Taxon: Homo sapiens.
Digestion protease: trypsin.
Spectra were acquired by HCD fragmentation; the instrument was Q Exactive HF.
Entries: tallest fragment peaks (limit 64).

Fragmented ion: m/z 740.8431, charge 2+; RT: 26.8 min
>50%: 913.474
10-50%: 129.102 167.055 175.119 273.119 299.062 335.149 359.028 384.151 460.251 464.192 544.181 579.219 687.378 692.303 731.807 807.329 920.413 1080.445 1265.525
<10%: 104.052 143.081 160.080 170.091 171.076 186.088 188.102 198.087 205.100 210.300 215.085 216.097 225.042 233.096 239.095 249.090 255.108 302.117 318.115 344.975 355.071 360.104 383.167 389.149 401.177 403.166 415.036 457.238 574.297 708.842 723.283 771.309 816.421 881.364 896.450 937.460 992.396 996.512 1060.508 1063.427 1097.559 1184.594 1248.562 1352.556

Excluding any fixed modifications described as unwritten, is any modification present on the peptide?
Yes - oxidation on M5.

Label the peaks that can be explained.
175.119 y(1) +R; 460.251 y(4) +PTS; 574.297 y(5) +N; 687.378 y(6) +L; 816.421 y(7) +E; 913.474 y(8) +P; 457.238 y(8)^2; 1060.508 y(9) +M[+15.9949]; 233.096 b(2) +MT; 896.450 y(8)-NH3; 996.512 y(9)-CH4SO; 1097.559 y(10)-CH4SO; 1184.594 y(11)-CH4SO; 215.085 b(2)-H2O; 302.117 b(3)-H2O; 403.166 b(4)-H2O; 205.100 a(2); 708.842 prec-CH4SO^2; 104.052 imm M

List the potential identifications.
MTSTM[+15.9949]PELNPTSR
Posterior probability: 99%
Alternatives: nothing close

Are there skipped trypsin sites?
No missed cleavages.

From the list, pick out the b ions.
b2.

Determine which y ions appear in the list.
y1, y4, y5, y6, y7, y8 and y9.